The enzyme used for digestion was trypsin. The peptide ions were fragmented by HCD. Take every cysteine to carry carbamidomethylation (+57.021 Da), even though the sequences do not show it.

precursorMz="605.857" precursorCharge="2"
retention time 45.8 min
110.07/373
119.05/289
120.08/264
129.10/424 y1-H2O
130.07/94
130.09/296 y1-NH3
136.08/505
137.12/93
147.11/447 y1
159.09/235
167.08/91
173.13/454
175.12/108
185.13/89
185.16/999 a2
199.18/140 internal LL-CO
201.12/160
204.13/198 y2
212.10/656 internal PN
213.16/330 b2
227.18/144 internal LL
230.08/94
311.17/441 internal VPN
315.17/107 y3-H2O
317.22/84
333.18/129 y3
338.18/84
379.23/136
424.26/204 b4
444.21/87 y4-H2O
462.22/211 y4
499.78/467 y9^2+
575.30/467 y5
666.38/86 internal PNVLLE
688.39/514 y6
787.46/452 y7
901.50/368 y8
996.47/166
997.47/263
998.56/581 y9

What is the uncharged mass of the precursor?
Taking the proton mass 1.00728 off the m/z and then multiplying by 2 gives 1209.699 Da.

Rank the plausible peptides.
IVPNVLLEQ[Deamidated]GK (prob. 0.99)

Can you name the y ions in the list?
y1, y2, y3, y4, y5, y6, y7, y8 and y9.